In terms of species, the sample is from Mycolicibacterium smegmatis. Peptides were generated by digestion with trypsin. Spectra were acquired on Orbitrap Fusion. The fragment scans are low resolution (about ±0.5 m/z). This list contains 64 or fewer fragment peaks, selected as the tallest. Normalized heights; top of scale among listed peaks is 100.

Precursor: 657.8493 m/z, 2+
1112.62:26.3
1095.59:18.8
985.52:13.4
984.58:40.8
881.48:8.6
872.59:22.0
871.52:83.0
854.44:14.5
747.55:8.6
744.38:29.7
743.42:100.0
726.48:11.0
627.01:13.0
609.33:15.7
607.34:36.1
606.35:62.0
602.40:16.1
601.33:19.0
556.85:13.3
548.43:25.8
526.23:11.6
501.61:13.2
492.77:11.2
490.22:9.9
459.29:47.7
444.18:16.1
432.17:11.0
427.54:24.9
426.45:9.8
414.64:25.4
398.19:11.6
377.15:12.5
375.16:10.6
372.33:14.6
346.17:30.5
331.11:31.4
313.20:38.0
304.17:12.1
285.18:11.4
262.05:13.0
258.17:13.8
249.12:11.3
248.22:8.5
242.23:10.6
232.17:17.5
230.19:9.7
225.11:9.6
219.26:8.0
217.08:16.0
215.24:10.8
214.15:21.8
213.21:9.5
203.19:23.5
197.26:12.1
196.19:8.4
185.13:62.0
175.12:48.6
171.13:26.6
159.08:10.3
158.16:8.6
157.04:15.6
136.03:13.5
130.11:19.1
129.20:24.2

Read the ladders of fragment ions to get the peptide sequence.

Taking the precursor at m/z 657.8493 with its charge of 2+, we get a neutral mass of 1313.684 Da.

The y ions, taken from the C-terminus, build up from water plus a proton (19.018):
y2 232.17: +213.15 = perhaps G + R, or N + V (order unknown)
y3 346.17: +114.00 = N
y4 459.29: +113.12 = L/I
y5 606.35: +147.06 = F
y6 743.42: +137.07 = H
y7 871.52: +128.10 = K/Q
y8 984.58: +113.06 = L/I
y9 1112.62: +128.04 = K/Q
Mass difference, last y ion to MH+: 202.07 = perhaps A + M, or D + S, or T + T (order unknown)

Starting from a proton (1.007), the b series reads from the N-terminus:
b2 203.19: +202.18 = perhaps A + M, or D + S, or T + T (order unknown)
b3 331.11: +127.92 = K/Q
b4 444.18: +113.07 = L/I

What the steps support is <gap 202.18>(K/Q)L(K/Q)HFLN<gap 213.15>; they leave the rest open. Mass does not tell L from I, so L stands for either.

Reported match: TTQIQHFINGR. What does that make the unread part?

Gap 202.18 -> TT (202.095)
Gap 213.15 -> GR (213.123)
Total: 1313.684 Da calculated, 1313.684 Da from the precursor.

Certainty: very high
Annotated peaks:
ion	m/z
y2	232.17
y3	346.17
y4	459.29
y5	606.35
y6	743.42
y6^2	372.33
y7	871.52
y8	984.58
y8^2	492.77
y9	1112.62
y9^2	556.85
b2	203.19
b3	331.11
b4	444.18
y1-18	157.04
y2-18	214.15
y7-17	854.44
y9-17	1095.59
b2-18	185.13
b3-18	313.20
y1 or a2	175.12
y6 iso1	744.38
y7 iso1	872.59
y8 iso1	985.52